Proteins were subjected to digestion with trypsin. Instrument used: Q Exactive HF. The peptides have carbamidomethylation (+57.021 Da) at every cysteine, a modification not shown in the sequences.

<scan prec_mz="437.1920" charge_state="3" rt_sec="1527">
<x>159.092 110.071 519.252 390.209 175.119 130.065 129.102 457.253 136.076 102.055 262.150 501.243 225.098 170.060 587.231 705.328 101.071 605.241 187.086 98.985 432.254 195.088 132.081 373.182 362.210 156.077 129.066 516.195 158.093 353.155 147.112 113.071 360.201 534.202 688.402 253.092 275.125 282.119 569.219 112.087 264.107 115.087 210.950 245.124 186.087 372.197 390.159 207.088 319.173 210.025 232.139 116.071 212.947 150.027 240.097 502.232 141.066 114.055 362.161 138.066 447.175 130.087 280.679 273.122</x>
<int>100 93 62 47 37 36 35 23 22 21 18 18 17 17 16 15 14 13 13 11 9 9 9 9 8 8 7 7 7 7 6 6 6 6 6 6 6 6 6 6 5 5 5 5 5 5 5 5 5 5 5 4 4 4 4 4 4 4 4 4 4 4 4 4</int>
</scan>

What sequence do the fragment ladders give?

Neutral mass 1308.554 Da (precursor m/z 437.1920, 3+).

y ladder (C-terminus first), start = water + proton (19.018):
y1 175.119: +156.101 = R
y2 262.150: +87.031 = S
y3 390.209: +128.059 = Q
y4 519.252: +129.043 = E
y5 705.328: +186.076 = W
How far from the last y ion to MH+? 604.23 = a gap of unknown composition

b ladder from the N-terminus, baseline proton = 1.007:
b2 253.092: +252.085 = a gap (could be D + H, in either order)
b4 447.175: +194.083 = a gap (could be G + H, in either order)
b5 534.202: +87.027 = S
b6 605.241: +71.039 = A

Reading, N- to C-terminus: (252.085 Da)(194.083 Da)SAWEQSR (unresolved stretches are given as masses).

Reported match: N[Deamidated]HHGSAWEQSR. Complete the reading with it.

Gap 252.085 -> N[Deamidated]H (252.086)
Gap 194.083 -> HG (194.080)
Peptide mass: 1308.560 Da (calculated).

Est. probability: 99%
Peaks accounted for:
mz,ion
101.071,imm Q
102.055,imm E
110.071,imm H
112.087,imm R-NH3
158.093,y1-NH3
159.092,imm W
175.119,y1
195.088,internal-HG
225.098,a2
245.124,y2-NH3
253.092,b2
262.150,y2
264.107,internal-HGS-H2O
275.125,internal-HH
282.119,internal-HGS
353.155,internal-HGSA
362.161,a3
372.197,y3-H2O
373.182,y3-NH3
390.209,y3
447.175,b4
501.243,y4-H2O
516.195,b5-H2O
519.252,y4
534.202,b5
587.231,b6-H2O
605.241,b6
705.328,y5